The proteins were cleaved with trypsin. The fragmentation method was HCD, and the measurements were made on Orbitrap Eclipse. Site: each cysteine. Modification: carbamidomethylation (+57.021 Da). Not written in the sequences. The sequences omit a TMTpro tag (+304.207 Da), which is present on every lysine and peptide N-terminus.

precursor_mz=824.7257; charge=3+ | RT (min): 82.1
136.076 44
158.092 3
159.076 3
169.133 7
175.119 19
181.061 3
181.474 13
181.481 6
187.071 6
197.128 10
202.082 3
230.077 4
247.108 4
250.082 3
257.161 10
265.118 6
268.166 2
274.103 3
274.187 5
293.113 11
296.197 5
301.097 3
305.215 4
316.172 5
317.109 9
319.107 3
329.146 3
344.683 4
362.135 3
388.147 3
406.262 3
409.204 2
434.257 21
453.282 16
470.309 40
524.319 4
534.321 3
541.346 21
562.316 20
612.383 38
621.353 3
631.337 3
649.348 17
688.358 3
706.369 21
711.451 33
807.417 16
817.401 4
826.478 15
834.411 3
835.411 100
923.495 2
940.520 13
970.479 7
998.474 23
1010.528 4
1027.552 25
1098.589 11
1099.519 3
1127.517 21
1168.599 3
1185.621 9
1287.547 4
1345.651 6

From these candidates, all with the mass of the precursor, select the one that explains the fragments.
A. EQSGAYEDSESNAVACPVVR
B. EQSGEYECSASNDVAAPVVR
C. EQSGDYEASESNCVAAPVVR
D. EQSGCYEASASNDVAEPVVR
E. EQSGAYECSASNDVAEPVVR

Answer: B, EQSGEYECSASNDVAAPVVR. Matches among the b and y ions: 7 for A, 20 for B, 10 for C, 7 for D and 7 for E.

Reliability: confident
Assignments: 136.076 is immonium Y, 158.092 is y1-NH3, 159.076 is SA internal, 169.133 is PV-CO internal, 175.119 is y1, 187.071 is GE internal, 197.128 is PV internal, 202.082 is SN internal, 230.077 is ND internal, 257.161 is y2-NH3, 265.118 is EY-CO internal, 268.166 is APV internal, 274.103 is SGE internal, 274.187 is y2, 293.113 is EY internal, 296.197 is PVV internal, 301.097 is CSA-H2O internal, 305.215 is intact tag, 317.109 is SND internal, 319.107 is CSA internal, 329.146 is NDV internal, 388.147 is ASND internal, 406.262 is a1, 434.257 is b1, 453.282 is y4-NH3, 470.309 is y4, 524.319 is y5-NH3, 534.321 is a2, 541.346 is y5, 562.316 is b2, 612.383 is y6, 621.353 is a3, 631.337 is b3-H2O, 649.348 is b3, 688.358 is b4-H2O, 706.369 is b4, 711.451 is y7, 807.417 is a5, 817.401 is b5-H2O, 826.478 is y8, 835.411 is b5, 923.495 is y9-NH3, 940.520 is y9, 970.479 is a6, 998.474 is b6, 1010.528 is y10-NH3, 1027.552 is y10, 1098.589 is y11, 1099.519 is a7, 1127.517 is b7, 1168.599 is y12-NH3, 1185.621 is y12, 1287.547 is b8, 1345.651 is y13